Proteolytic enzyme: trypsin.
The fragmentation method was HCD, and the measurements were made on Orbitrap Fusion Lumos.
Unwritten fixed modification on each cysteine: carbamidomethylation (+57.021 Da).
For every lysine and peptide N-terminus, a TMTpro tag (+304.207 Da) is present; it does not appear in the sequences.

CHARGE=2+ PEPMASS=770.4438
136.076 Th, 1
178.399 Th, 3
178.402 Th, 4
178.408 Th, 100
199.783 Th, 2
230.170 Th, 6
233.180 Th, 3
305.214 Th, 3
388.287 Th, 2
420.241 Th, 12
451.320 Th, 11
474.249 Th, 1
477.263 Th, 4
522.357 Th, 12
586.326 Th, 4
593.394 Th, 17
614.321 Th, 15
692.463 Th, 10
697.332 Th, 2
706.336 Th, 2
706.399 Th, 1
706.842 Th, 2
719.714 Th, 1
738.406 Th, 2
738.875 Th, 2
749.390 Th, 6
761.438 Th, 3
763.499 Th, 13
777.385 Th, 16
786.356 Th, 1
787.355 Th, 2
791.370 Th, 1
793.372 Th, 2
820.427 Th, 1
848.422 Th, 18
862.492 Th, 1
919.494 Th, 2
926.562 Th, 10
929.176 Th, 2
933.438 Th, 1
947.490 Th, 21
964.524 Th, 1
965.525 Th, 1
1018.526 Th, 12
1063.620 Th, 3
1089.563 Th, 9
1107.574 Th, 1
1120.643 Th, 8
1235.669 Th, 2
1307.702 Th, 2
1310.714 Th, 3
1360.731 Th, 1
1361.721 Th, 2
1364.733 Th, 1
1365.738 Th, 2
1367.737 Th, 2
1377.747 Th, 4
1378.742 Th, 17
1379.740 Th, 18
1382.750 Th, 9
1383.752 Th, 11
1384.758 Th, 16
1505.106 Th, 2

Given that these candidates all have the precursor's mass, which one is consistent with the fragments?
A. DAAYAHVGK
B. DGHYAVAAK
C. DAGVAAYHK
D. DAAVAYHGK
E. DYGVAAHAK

Answer: B
Series b and y, matched ions: 4 for A, 17 for B, 4 for C, 4 for D and 6 for E.

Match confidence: 99%
Assignments: imm Y at 136.08, tag ion at 305.21, b1+ at 420.24, y1+ at 451.32, b6++ at 474.25, b2+ at 477.26, y2+ at 522.36, a3+ at 586.33, y3+ at 593.39, b3+ at 614.32, y4+ at 692.46, a4+ at 749.39, precursor-H2O++ at 761.44, y5+ at 763.50, b4+ at 777.39, a5+ at 820.43, b5+ at 848.42, a6+ at 919.49, y6+ at 926.56, b6+ at 947.49, b7+ at 1018.53, y7+ at 1063.62, b8+ at 1089.56, y8+ at 1120.64